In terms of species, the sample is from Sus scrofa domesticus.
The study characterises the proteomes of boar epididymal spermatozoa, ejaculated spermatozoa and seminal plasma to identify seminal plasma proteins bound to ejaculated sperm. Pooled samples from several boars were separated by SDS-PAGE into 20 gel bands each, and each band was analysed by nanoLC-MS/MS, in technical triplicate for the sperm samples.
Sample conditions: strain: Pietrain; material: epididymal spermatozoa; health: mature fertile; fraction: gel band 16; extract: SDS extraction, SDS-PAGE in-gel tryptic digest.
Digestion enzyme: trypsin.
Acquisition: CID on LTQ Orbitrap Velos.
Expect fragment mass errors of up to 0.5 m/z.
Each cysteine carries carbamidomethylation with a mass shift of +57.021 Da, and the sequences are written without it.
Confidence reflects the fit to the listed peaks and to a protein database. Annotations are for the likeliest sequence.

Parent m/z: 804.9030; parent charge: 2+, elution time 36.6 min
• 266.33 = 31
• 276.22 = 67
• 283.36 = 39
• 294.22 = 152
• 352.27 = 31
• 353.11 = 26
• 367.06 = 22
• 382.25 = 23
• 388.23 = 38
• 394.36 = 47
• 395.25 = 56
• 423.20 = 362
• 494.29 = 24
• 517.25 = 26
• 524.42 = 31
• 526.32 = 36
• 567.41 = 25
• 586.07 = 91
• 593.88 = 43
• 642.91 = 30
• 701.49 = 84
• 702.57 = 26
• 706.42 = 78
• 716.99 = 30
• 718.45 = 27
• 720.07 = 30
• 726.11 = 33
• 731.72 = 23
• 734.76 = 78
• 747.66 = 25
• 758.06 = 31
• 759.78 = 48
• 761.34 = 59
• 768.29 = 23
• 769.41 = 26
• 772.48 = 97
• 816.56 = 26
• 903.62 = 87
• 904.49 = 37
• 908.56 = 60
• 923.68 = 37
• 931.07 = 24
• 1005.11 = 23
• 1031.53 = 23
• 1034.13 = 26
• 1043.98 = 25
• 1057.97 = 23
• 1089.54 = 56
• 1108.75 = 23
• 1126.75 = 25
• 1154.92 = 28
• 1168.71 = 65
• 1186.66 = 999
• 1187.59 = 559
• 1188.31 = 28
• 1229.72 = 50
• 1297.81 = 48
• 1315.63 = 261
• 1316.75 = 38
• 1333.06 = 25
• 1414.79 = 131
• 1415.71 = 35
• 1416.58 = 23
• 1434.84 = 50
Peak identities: 701.49 is y6 | 816.56 is y7 | 903.62 is y8 | 1089.54 is y10 | 1186.66 is y11 | 593.88 is y11^2 | 1315.63 is y12 | 1414.79 is y13 | 294.22 is b3 | 423.20 is b4 | 706.42 is b7 | 908.56 is b9 | 1434.84 is b14 | 1168.71 is y11-H2O | 1297.81 is y12-H2O | 276.22 is b3-H2O | 266.33 is a3 | 395.25 is a4 | 702.57 is y6 iso1 | 904.49 is y8 iso1 | 1187.59 is y11 iso1 | 1316.75 is y12 iso1 | 1415.71 is y13 iso1
Peptide call: GHVEPGESDLQTALR
Conf.: high
Mods: none
Calculated mass: 1607.7903 Da
Mass error: +0.7 ppm
Matched intensity: 70%
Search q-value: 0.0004
Protein: Bis(5'-nucleosyl)-tetraphosphatase [asymmetrical] (NUDT2, P50584)
Location: 43-57
Order taken from the database: G1-H2, G6-E7, L10-L14